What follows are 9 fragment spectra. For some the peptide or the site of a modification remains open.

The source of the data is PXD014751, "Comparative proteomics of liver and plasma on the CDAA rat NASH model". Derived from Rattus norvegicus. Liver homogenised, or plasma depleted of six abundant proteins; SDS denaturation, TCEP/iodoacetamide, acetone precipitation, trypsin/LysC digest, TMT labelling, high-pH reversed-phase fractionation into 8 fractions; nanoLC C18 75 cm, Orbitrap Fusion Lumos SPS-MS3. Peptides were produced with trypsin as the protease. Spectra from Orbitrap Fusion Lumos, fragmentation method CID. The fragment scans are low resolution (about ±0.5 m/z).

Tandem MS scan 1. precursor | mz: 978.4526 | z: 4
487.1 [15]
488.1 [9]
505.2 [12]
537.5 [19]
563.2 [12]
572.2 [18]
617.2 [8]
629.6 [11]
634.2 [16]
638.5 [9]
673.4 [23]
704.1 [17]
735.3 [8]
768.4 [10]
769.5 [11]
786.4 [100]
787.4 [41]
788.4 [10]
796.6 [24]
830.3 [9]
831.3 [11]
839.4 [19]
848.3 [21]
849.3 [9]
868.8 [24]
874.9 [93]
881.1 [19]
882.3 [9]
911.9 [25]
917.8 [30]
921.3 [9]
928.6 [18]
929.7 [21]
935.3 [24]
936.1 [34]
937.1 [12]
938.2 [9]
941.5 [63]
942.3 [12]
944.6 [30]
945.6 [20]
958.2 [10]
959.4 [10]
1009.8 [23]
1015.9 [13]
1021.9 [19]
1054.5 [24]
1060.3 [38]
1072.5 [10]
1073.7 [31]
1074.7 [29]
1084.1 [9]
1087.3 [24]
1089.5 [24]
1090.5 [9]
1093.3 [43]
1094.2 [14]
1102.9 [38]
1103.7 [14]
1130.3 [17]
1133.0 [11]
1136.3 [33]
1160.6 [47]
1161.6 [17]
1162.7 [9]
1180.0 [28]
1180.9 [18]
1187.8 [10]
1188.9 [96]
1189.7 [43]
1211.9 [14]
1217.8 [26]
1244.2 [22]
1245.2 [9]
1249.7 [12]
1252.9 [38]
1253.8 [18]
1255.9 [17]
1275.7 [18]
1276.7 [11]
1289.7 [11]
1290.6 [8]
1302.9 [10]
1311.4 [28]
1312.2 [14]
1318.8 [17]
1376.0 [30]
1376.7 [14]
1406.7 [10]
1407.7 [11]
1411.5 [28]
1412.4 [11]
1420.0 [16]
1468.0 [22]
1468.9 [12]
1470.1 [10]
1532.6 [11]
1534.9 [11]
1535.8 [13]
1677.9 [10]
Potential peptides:
* (tmt)-DNLTLWTSDMQGDGEEQNK(tmt)EALQDVEDENQ at M+1 | possible
* (tmt)-DNLTLWTSDMQGDGEEQN(deam)K(tmt)EALQDVEDENQ | unlikely
* (tmt)-DNLTLWTSDMQGDGEEQ(deam)NK(tmt)EALQDVEDENQ | unlikely
What each peak is (best match): 505.2 = y4; 634.2 = y5; 848.3 = y7; 1089.5 = y9; 1289.7 = y11; 881.1 = y13++; 1009.8 = y15++; 1102.9 = y17++; 1188.9 = y19++; 1252.9 = y20++; 673.4 = b4; 786.4 = b5; 1073.7 = b7; 1275.7 = b9; 1406.7 = b10; 1534.9 = b11; 1311.4 = b19++; 1411.5 = b21++; 1468.0 = b22++; 617.2 = y5-NH3; 830.3 = y7-H2O; 831.3 = y7-NH3; 769.5 = b5-NH3; 1160.6 = y10 or b8; 1376.0 = b20++ or y22++; 787.4 = b5 isotope; 849.3 = y7 isotope; 1090.5 = y9 isotope; 1276.7 = b9 isotope; 1290.6 = y11 isotope; 1407.7 = b10 isotope; 1535.8 = b11 isotope

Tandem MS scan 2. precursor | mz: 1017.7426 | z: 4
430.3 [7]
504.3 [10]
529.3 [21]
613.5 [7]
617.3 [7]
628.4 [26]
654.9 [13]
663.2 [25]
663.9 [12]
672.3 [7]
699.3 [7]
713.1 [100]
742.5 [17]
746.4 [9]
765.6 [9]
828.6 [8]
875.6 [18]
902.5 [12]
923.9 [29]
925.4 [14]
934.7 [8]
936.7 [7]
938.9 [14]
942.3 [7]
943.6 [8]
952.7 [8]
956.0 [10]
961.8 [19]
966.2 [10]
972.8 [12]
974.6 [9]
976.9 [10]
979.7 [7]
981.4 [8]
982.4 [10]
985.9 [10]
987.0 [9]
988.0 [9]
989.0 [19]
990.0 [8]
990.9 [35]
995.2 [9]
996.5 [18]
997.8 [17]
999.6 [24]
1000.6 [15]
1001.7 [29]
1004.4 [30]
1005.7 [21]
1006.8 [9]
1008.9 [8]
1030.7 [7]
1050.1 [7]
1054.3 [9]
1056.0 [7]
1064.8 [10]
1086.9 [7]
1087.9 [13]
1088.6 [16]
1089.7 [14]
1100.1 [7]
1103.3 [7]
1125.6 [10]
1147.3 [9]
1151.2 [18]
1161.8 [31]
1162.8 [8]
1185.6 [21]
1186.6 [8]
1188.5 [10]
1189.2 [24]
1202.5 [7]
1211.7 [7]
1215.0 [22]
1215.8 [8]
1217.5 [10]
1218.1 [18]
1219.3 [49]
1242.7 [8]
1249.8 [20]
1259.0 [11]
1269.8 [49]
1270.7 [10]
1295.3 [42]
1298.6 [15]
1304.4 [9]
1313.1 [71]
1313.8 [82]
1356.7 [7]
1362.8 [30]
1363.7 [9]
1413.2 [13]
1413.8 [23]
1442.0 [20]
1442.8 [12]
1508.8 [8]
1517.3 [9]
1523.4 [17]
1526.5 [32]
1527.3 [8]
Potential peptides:
* (tmt)-TVVVNC(cam)NPETVSTDFDEC(cam)DK(tmt)LYFEELSLER at M+1 | probable
What each peak is: 504.3 = y4; 617.3 = y5; 746.4 = y6; 875.6 = y7; 1185.6 = y9; 1298.6 = y10; 828.6 = y11++; 966.2 = y13++; 1030.7 = y14++; 1087.9 = y15++; 1161.8 = y16++; 1219.3 = y17++; 1269.8 = y18++; 1313.1 = y19++; 1362.8 = y20++; 1413.2 = y21++; 1526.5 = y23++; 1056.0 = y24+++; 430.3 = b2; 529.3 = b3; 628.4 = b4; 742.5 = b5; 902.5 = b6; 1242.7 = b9; 1442.0 = b21++; 1523.4 = b22++; 1004.4 = b16++ or y8-H2O; 1186.6 = y9 isotope

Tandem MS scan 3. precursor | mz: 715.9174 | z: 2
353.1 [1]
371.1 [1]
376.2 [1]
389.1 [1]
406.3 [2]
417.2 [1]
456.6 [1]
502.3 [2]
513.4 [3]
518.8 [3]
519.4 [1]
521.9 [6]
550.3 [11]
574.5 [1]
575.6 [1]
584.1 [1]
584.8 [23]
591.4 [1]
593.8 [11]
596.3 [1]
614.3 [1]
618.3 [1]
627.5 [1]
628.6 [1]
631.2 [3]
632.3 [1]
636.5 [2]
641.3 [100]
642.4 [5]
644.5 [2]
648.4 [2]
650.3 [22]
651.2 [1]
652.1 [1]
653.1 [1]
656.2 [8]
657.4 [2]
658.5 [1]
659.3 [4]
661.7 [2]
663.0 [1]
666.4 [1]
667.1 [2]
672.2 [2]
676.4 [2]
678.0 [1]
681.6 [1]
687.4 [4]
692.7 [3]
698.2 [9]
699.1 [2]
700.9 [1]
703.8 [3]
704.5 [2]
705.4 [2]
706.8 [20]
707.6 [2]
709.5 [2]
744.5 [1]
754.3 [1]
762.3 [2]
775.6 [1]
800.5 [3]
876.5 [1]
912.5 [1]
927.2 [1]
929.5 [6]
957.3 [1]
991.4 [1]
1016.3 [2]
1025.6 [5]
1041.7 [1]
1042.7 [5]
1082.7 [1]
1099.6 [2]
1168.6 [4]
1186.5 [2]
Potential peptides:
* (tmt)-EQSILELGSLL | probable
What each peak is: 502.3 = y5; 687.4 = b4; 800.5 = b5; 929.5 = b6; 1042.7 = b7; 1186.5 = b9; 1025.6 = b7-NH3; 1168.6 = b9-H2O; 659.3 = a4; 706.8 = parent-H2O++

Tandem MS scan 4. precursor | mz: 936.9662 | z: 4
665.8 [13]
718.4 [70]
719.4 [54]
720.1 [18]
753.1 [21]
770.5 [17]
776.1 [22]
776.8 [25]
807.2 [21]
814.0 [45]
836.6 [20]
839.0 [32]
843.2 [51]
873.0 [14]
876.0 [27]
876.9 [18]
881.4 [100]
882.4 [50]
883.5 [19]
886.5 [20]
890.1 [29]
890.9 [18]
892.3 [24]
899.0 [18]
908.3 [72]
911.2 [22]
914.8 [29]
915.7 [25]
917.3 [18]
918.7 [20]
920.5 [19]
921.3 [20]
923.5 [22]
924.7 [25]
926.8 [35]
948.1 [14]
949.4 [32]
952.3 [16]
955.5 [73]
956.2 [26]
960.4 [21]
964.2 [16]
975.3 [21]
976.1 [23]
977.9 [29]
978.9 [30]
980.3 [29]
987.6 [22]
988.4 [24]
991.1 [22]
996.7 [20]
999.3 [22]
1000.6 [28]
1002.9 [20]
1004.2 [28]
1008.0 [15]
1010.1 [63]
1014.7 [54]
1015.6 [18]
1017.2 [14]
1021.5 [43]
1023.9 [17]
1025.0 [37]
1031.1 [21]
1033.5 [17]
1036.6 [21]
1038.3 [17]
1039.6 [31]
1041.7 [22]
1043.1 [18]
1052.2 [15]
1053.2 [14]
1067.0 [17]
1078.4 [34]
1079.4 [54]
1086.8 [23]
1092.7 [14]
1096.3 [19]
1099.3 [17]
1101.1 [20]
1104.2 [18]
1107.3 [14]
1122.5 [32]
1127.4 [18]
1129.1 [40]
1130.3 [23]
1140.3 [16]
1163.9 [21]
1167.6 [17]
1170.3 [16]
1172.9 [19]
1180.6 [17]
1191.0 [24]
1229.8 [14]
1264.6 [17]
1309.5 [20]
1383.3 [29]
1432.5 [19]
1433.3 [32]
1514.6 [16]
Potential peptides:
* (tmt)-TQFWRYFAGNLASGGAAGATSLC(cam)FVYPLDFAR at M+1 | unlikely
What each peak is: 718.4 = y6; 881.4 = y7; 1127.4 = y9; 1122.5 = y22++; 843.2 = b12++; 1014.7 = b17++; 1043.1 = b18++; 1078.4 = b19++; 1129.1 = b20++; 1309.5 = b23++; 1432.5 = b25++; 882.4 = y7 isotope

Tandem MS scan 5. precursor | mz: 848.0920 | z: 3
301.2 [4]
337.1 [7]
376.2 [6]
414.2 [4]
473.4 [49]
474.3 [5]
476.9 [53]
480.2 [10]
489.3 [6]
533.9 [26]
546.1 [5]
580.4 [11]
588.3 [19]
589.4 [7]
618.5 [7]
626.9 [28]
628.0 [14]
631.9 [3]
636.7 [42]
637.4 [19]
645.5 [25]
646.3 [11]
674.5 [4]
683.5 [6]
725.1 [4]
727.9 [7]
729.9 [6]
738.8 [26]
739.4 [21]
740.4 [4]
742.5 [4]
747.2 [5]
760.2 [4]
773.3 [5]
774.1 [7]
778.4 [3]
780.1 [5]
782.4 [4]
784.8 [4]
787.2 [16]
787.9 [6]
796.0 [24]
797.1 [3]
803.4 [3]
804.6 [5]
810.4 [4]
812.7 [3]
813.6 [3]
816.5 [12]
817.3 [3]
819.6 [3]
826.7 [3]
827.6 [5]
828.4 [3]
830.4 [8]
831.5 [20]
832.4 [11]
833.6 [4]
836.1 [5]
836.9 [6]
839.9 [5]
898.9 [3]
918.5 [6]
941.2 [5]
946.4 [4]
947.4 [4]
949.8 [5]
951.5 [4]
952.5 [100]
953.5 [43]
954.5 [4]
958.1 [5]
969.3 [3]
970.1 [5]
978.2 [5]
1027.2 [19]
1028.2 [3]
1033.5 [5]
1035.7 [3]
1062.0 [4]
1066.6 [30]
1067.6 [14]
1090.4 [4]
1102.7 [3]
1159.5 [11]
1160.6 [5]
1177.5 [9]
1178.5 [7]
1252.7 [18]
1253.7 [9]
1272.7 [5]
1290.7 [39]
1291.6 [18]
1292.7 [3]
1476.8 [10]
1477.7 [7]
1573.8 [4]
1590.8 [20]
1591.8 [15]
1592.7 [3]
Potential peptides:
* (tmt)-C(cam)VGVGESDGSIWNPD(-h2o)GIDPK(tmt) | possible
* (tmt)-C(cam)VGVGESDGSIWNPDGID(-h2o)PK(tmt) | unlikely
What each peak is (best match): 376.2 = y1; 473.4 = y2; 588.3 = y3; 952.5 = y7; 476.9 = y7++; 1066.6 = y8; 533.9 = y8++; 1252.7 = y9; 626.9 = y9++; 489.3 = b2; 645.5 = b4; 831.5 = b6; 918.5 = b7; 1033.5 = b8; 1177.5 = b10; 1290.7 = b11; 1476.8 = b12; 738.8 = b12++; 1590.8 = b13; 796.0 = b13++; 1159.5 = b10-H2O; 580.4 = b10-H2O++; 636.7 = b11-H2O++; 474.3 = y2 isotope; 646.3 = b4 isotope; 832.4 = b6 isotope; 953.5 = y7 isotope; 1067.6 = y8 isotope; 1160.6 = b10-H2O isotope; 1178.5 = b10 isotope; 1253.7 = y9 isotope; 1291.6 = b11 isotope; 1477.7 = b12 isotope; 1591.8 = b13 isotope

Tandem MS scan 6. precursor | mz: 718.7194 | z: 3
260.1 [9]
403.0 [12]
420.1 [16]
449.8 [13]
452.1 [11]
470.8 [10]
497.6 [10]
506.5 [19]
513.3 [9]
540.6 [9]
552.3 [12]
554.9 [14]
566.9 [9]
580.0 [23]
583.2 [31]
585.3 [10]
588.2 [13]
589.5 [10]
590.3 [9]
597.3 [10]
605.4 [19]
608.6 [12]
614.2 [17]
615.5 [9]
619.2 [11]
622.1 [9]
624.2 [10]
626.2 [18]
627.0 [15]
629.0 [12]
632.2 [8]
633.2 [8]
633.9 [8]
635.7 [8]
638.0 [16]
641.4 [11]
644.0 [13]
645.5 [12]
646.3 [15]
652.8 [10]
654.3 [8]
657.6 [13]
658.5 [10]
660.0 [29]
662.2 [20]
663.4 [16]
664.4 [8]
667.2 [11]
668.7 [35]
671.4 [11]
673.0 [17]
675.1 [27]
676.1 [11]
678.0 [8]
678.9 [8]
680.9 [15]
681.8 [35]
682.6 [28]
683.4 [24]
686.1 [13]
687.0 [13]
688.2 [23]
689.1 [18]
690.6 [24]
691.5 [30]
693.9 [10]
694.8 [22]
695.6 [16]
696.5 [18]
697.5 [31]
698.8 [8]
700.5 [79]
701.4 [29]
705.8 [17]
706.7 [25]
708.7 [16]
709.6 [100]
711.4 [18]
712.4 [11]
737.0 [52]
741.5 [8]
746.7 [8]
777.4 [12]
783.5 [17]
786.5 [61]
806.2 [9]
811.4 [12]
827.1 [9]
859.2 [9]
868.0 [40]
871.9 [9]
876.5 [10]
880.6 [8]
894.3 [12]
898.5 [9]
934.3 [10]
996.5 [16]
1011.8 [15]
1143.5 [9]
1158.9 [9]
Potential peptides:
* (tmt)-IAVIGQSLFGQEVYC(cam)QL | probable
What each peak is: 260.1 = y2; 420.1 = y3; 583.2 = y4; 811.4 = y6; 996.5 = y8; 1143.5 = y9; 513.3 = b3; 898.5 = b7; 506.5 = b8++; 580.0 = b9++; 737.0 = b12++; 786.5 = b13++; 868.0 = b14++

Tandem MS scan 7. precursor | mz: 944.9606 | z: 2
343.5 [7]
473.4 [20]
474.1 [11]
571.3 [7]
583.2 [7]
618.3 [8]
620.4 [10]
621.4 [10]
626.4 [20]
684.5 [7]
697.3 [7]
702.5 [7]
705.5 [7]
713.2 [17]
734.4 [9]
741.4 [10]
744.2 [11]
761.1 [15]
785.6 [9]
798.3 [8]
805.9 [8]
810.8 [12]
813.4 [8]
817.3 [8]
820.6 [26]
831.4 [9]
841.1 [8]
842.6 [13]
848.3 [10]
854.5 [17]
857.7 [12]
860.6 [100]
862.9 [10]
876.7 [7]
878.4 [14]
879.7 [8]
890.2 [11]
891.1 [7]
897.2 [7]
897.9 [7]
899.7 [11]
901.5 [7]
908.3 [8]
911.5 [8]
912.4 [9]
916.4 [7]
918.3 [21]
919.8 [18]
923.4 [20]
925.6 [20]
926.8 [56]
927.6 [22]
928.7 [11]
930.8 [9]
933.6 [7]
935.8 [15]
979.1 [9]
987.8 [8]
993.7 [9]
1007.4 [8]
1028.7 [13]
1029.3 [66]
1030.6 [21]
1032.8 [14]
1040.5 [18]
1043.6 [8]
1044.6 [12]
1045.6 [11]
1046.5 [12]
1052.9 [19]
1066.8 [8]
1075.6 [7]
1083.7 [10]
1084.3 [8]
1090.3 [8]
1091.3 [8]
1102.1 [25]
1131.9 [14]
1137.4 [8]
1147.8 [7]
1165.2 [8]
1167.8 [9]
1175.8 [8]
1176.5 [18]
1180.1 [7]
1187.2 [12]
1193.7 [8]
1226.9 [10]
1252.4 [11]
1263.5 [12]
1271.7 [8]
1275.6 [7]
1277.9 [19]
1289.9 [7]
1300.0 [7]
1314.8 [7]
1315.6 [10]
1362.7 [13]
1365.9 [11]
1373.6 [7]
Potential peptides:
* (tmt)-IIAVSFPASC(cam)SEESY | confident
What each peak is: 1029.3 = y9; 1176.5 = y10; 1263.5 = y11; 626.4 = b4; 860.6 = b6; 1028.7 = b8; 1275.6 = b10; 1362.7 = b11; 935.8 = parent-H2O++

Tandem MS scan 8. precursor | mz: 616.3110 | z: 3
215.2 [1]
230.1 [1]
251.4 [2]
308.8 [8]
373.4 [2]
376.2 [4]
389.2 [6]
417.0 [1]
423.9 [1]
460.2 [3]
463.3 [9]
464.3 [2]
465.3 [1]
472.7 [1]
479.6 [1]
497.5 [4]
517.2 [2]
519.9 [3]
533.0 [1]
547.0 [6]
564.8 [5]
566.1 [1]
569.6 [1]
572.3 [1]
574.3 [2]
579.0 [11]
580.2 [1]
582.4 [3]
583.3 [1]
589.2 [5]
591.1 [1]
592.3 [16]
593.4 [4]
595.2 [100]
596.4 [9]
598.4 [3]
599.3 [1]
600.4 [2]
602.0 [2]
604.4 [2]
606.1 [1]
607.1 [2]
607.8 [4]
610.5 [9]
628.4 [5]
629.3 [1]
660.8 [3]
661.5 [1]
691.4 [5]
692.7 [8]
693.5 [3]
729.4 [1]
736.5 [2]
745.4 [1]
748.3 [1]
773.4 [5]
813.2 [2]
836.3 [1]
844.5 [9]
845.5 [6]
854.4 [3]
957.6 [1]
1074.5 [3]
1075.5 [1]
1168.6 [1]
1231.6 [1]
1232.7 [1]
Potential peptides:
* (tmt)-RDDETM(ox)YVESK(tmt) | confident
What each peak is: 376.2 = y1; 463.3 = y2; 592.3 = y3; 691.4 = y4; 854.4 = y5; 308.8 = b3++; 497.5 = b6++; 579.0 = b7++; 628.4 = b8++; 692.7 = b9++; 574.3 = y3-H2O; 598.4 = b3-H2O; 610.5 = parent-H2O+++; 464.3 = y2 isotope; 593.4 = y3 isotope; 599.3 = b3-H2O isotope

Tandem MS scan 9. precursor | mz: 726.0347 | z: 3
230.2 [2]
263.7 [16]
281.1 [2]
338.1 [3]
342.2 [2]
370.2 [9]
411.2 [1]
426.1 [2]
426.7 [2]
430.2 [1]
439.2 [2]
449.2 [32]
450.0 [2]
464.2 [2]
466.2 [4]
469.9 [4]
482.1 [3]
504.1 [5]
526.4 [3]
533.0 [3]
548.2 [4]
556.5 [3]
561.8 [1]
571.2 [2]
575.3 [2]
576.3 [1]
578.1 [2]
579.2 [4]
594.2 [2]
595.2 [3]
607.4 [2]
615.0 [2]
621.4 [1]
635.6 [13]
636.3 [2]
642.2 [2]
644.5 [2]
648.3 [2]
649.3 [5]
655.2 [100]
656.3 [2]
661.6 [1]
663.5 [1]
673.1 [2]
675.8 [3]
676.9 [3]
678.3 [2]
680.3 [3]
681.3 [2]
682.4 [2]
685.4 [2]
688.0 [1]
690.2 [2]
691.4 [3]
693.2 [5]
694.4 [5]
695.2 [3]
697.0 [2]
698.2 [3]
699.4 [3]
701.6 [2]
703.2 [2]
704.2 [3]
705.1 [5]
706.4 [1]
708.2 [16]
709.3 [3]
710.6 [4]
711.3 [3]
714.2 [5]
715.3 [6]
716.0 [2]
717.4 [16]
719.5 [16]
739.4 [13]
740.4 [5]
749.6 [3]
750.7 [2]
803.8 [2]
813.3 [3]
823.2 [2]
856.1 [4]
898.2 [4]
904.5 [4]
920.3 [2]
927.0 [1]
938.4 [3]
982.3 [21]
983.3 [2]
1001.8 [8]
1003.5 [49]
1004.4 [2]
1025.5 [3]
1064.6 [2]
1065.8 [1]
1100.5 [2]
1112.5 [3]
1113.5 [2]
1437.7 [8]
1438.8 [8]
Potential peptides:
* (tmt)-LPAK(succ)PEVSSDEDIQYR | probable
What each peak is: 338.1 = y2; 466.2 = y3; 579.2 = y4; 938.4 = y7; 1025.5 = y8; 1112.5 = y9; 1437.7 = y12; 719.5 = y12++; 739.4 = b4; 370.2 = b4++; 1064.6 = b7; 856.1 = b13++; 1001.8 = b15++; 449.2 = y3-NH3; 740.4 = b4 isotope; 1113.5 = y9 isotope; 1438.8 = y12 isotope